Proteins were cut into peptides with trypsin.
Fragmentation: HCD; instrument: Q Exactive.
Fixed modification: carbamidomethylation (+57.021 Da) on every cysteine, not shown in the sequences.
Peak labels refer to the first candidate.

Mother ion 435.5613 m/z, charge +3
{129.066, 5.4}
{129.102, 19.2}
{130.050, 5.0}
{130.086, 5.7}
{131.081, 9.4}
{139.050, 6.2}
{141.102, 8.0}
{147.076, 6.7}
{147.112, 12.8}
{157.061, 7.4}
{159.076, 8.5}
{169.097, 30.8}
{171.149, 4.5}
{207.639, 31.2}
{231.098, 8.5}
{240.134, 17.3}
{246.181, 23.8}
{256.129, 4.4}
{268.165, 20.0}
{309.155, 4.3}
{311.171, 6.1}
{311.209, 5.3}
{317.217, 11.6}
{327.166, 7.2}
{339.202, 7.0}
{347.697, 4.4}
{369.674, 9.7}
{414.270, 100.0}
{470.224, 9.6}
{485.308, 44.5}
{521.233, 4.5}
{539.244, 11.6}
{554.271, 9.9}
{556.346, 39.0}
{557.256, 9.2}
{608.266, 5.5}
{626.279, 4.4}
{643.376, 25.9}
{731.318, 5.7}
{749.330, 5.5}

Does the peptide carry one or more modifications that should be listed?
No, nothing to report.

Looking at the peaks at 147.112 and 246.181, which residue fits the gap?
The interval measures 99.069 and matches valine (V), residue mass 99.068.

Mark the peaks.
147.11 -> y1, 246.18 -> y2, 317.22 -> y3, 414.27 -> y4, 207.64 -> y4++, 485.31 -> y5, 556.35 -> y6, 643.38 -> y7, 749.33 -> b7, 129.10 -> y1-H2O, 130.09 -> y1-NH3, 240.13 -> b2-H2O, 470.22 -> b4-H2O, 557.26 -> b5-H2O, 731.32 -> b7-H2O, 131.08 -> int SA-CO, 141.10 -> int AP-CO, 159.08 -> int SA, 169.10 -> int AP, 231.10 -> int TE, 268.17 -> int PAV, 311.17 -> int AAPA, 327.17 -> int SAAP, 339.20 -> int APAV

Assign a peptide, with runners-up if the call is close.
{"EKTESSSAAPAVK": 0.99}

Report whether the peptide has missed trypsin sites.
Yes, 1: after K2.